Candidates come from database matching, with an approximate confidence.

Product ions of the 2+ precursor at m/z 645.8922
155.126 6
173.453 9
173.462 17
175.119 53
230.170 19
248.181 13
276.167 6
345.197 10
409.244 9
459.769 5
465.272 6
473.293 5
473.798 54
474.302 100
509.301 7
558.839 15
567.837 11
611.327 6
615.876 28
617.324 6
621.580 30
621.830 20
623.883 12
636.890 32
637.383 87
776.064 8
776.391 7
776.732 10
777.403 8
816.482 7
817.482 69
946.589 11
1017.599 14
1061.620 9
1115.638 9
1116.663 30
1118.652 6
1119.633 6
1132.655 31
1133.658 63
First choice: (+229.16)-DK(+229.16)DTVVR [0.95]
Mods: a TMT 6/10/11-plex tag on the N-terminus and a TMT 6/10/11-plex tag on K2; Precursor error: -0.8 ppm; Share of listed intensity explained: 60%; Cleavages seen: 5 of 6; Neutral mass: 1289.770 Da
Peak identities: 175.119 (y1), 474.302 (y4), 946.589 (y6), 473.798 (y6^2), 345.197 (b1), 817.482 (b3), 459.769 (b4^2), 1017.599 (b5), 509.301 (b5^2), 1116.663 (b6), 558.839 (b6^2), 636.890 (prec-H2O^2), 637.383 (prec-NH3^2), 473.293 (internal-K(+229.16)D), 230.170 (intact tag)

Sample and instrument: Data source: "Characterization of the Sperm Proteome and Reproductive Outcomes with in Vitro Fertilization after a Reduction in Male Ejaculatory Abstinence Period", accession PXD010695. Species sampled: Homo sapiens. Sperm proteins digested with trypsin; label-free LC-MS/MS proteomics and analysis of lysine modifications (trimethyl, butyryl, propionyl, malonyl). Recorded for this sample: material: sperm from semen; clinical group: normal. The digesting enzyme was trypsin. The spectra come from Orbitrap Fusion, and fragmentation was by HCD.